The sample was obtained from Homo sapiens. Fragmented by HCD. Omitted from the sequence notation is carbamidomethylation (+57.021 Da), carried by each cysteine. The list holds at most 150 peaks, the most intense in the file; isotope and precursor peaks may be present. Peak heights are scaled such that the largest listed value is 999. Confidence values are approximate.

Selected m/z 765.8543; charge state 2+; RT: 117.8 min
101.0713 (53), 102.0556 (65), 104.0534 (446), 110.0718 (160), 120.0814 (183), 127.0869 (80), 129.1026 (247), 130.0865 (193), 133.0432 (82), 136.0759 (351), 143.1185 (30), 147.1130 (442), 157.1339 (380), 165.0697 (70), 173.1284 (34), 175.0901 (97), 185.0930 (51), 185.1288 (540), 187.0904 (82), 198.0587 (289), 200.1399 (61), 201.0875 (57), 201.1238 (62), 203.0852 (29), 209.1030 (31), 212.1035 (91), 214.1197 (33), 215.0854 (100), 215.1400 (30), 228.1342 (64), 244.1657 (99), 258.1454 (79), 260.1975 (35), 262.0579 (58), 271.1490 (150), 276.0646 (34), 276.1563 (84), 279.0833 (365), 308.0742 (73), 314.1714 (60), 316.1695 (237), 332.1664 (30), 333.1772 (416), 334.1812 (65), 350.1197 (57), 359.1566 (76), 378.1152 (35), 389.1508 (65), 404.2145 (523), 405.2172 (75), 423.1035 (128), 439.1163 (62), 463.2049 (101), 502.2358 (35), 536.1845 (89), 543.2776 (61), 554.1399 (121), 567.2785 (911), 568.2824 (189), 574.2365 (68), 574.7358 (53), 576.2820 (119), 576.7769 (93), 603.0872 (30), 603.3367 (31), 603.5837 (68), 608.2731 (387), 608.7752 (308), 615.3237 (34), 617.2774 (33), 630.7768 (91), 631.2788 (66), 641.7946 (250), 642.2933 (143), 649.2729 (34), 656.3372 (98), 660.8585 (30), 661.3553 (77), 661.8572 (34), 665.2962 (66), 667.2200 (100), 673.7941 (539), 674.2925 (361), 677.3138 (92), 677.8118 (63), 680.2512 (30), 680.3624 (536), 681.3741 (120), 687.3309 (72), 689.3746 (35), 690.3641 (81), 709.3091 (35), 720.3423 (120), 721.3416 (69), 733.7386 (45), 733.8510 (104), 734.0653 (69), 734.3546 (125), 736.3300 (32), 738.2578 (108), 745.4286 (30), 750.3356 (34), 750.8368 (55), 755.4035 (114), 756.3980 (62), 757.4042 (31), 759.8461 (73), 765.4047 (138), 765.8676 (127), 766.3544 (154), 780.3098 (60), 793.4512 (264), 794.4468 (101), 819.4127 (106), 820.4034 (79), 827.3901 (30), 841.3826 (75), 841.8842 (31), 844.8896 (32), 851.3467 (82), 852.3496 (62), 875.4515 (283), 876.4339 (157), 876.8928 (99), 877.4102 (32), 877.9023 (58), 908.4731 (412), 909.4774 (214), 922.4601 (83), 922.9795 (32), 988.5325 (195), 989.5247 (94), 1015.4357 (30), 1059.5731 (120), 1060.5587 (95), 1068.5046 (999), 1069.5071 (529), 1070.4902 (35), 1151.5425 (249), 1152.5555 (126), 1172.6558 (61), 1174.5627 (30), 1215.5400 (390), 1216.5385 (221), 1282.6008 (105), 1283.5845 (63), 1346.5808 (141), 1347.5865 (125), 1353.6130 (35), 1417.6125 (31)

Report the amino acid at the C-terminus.
K = lysine.

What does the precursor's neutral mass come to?
Taking the proton mass 1.00728 off the m/z and then multiplying by 2 gives 1529.694 Da.

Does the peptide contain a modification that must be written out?
Yes (oxidation on M4).

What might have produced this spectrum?
1. LAMM[Oxidation]CDIIYAGEK, 99%

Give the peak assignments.
* 102.0556 = imm. E
* 104.0534 = imm. M
* 129.1026 = y1-H2O
* 130.0865 = y1-NH3
* 133.0432 = imm. C(cam)
* 136.0759 = imm. Y
* 147.1130 = y1
* 157.1339 = a2
* 175.0901 = internal AM-CO
* 185.1288 = b2
* 203.0852 = internal AM
* 258.1454 = y2-H2O
* 276.0646 = internal CD
* 276.1563 = y2
* 279.0833 = internal MM[Oxidation]
* 308.0742 = internal M[Oxidation]C
* 316.1695 = b3
* 333.1772 = y3
* 334.1812 = y3 13C
* 350.1197 = internal AMM[Oxidation]
* 389.1508 = internal CDI
* 404.2145 = y4
* 405.2172 = internal IYAG
* 423.1035 = internal M[Oxidation]CD
* 439.1163 = internal MM[Oxidation]C
* 463.2049 = b4
* 502.2358 = internal CDII
* 536.1845 = internal M[Oxidation]CDI
* 554.1399 = internal MM[Oxidation]CD
* 567.2785 = y5
* 568.2824 = y5 13C
* 608.2731 = y10^2
* 608.7752 = y10^2 13C
* 641.7946 = y11-CH4SO^2
* 642.2933 = y11-CH4SO^2 13C
* 673.7941 = y11^2
* 674.2925 = y11^2 13C
* 677.3138 = y12-CH4SO^2
* 677.8118 = y12-CH4SO^2 13C
* 680.3624 = y6
* 709.3091 = y12^2
* 733.8510 = p-CH4SO^2
* 734.3546 = p-CH4SO^2 13C
* 738.2578 = b6
* 793.4512 = y7
* 851.3467 = b7
* 852.3496 = b7 13C
* 908.4731 = y8
* 909.4774 = y8 13C
* 1068.5046 = y9
* 1069.5071 = y9 13C
* 1151.5425 = y10-CH4SO
* 1152.5555 = y10-CH4SO 13C
* 1215.5400 = y10
* 1216.5385 = y10 13C
* 1346.5808 = y11
* 1347.5865 = y11 13C
* 1353.6130 = y12-CH4SO
* 1417.6125 = y12

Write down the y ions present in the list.
y1, y2, y3, y4, y5, y6, y7, y8, y9, y10, y11 and y12.

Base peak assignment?
m/z 1068.5046 is identified as y9, representing the last 9 residues (CDIIYAGEK), charge 1+.

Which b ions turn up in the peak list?
b2, b3, b4, b6 and b7.

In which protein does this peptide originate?
Enoyl-CoA hydratase, mitochondrial (ECHS1, P30084), residues 145 to 157.